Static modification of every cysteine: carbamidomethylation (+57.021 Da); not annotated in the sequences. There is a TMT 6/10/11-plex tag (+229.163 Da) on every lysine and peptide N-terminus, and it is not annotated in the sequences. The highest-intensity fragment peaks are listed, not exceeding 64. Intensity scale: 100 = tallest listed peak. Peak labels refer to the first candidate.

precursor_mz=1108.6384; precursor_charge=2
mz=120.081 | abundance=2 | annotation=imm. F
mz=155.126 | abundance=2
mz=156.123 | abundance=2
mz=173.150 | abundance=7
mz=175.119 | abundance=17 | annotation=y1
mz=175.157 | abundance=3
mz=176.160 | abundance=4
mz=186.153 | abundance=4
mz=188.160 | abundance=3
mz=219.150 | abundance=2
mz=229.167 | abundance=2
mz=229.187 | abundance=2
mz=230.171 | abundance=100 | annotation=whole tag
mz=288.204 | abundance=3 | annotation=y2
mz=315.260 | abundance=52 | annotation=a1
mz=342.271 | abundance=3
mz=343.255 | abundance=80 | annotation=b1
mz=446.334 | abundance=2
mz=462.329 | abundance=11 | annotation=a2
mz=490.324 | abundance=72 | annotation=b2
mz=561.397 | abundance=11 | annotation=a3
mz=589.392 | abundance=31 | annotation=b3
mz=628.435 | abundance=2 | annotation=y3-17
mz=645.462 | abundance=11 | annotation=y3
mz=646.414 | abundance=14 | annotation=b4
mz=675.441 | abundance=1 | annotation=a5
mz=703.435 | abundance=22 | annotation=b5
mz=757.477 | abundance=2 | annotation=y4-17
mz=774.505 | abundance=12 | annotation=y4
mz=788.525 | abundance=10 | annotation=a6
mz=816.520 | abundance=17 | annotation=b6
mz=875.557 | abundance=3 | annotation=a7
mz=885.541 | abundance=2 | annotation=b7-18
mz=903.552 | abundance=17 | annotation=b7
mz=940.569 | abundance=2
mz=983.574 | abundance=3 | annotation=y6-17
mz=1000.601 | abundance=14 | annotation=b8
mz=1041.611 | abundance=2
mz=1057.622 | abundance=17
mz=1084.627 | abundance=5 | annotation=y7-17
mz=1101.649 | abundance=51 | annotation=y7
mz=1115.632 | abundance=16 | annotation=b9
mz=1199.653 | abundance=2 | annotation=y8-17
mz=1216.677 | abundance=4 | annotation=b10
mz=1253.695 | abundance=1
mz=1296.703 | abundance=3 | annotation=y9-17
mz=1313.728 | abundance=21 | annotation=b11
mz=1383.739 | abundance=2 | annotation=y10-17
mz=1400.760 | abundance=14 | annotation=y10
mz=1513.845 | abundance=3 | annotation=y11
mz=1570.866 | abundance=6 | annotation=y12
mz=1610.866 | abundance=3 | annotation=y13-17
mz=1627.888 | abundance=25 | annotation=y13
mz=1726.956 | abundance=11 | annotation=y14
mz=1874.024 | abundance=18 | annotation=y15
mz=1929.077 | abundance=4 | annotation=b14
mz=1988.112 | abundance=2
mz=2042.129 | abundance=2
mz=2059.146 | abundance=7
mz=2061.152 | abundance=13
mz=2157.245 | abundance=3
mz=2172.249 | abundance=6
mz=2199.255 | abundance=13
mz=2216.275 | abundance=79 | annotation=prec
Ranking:
1. IFVGGLSPDTPEEKIR	99%
Formula: C95[13C]8H168N22[15N]2O29; Calculated monoisotopic mass: 2215.2618 Da; Matched intensity: 88%; Bonds covered: 15 of 15; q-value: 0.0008; From protein: Heterogeneous nuclear ribonucleoprotein D0 (HNRNPD, Q14103); Position in protein: 184-199; Taxon: Homo sapiens; Observed mass: 2215.262 Da

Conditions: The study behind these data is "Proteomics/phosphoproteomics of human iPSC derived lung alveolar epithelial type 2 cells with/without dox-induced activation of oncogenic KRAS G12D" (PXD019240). Sample origin: Homo sapiens. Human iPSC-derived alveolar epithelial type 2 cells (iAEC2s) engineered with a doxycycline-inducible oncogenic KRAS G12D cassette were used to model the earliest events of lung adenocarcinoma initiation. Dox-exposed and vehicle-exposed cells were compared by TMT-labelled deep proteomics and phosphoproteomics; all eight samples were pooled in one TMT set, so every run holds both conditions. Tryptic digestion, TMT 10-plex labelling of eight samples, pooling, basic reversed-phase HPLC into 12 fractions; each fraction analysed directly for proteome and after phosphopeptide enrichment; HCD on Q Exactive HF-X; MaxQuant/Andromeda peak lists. Sample conditions: strain: iPSC line with NKX2-1 GFP and SFTPC tdTomato reporters; material: iPSC-derived alveolar epithelial type 2 cells; genotype: doxycycline-inducible KRAS G12D in AAVS1; extract: whole proteome; tmt mix: doxycycline vs vehicle. Enzyme used for proteolysis: trypsin. What were the spectra measured on? Q Exactive HF-X. Note that fragments of known charge are reported as if singly charged.